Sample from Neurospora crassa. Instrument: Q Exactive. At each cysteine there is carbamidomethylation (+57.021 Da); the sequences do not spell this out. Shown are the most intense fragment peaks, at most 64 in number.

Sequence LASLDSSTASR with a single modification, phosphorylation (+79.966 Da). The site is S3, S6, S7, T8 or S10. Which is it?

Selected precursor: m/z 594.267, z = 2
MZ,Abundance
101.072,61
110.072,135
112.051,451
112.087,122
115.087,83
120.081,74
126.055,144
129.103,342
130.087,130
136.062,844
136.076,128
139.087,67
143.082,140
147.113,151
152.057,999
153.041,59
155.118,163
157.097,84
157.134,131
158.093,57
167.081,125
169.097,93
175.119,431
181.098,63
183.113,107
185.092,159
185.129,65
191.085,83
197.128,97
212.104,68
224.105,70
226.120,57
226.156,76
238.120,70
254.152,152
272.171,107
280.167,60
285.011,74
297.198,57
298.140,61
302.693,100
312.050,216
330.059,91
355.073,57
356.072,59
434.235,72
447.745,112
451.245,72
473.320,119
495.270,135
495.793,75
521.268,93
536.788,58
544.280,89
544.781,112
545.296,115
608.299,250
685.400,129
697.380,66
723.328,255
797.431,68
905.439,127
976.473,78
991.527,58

The modified residue is S3: LAS(+79.97)LDSSTASR. y6 at 608.299 and y7 at 723.328 will fit S3 but will not fit S6. Agreement with y5 at 521.268, y6 at 608.299 and y7 at 723.328 is found for S3 but not for S7. When tested against y5 at 521.268, y6 at 608.299 and y7 at 723.328, the placement at S3 holds and the placement at T8 does not.

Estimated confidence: 0.99
Matched peaks: imm. R-NH3 at 112.09; a2 at 157.13; y1-NH3 at 158.09; y1 at 175.12; b2 at 185.13; b3-H3PO4 at 254.15; y4 at 434.24; y5 at 521.27; y6 at 608.30; y7 at 723.33; y9-H3PO4 at 905.44; y10-H3PO4 at 976.47